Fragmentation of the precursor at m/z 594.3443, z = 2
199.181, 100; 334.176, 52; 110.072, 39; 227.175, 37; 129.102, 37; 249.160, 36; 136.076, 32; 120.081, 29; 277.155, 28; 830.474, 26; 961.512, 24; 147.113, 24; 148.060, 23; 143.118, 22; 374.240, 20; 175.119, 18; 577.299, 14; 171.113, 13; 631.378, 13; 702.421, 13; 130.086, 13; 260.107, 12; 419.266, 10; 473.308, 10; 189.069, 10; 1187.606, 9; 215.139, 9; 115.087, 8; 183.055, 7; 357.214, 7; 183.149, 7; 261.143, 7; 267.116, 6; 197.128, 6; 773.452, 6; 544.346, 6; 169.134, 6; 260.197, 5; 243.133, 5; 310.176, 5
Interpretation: LIMGAASAVNLK
Confidence in the match: very high
Mods: none | Molecular formula: C52H94N14O15S | Theoretical neutral mass: 1186.6744 Da | Error: -0.3 ppm | Intensity explained: 53% | Bond coverage: 10 of 11 | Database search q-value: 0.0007 | Order not shown by the fragments: none
Fragment ions: 129.102 y1-H2O | 130.086 y1-NH3 | 143.118 internal AV-CO | 147.113 y1 | 171.113 internal AV | 189.069 internal MG | 199.181 a2 | 227.175 b2 | 260.107 internal MGA | 260.197 y2 | 357.214 y3-NH3 | 374.240 y3 | 473.308 y4 | 544.346 y5 | 631.378 y6 | 702.421 y7 | 773.452 y8 | 830.474 y9 | 961.512 y10

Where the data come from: Species in the dataset: Spodoptera frugiperda and Trichoplusia ni. Sample conditions: strain: Sf21; material: cells; extract: tryptic peptides, high pH reversed-phase prefractionated; method: MaxQuant Andromeda peak list, HCD FTMS. Protein digestion was performed with trypsin. Peaks come from MaxQuant's processed lists, in which most multiply charged fragments are given as 1+.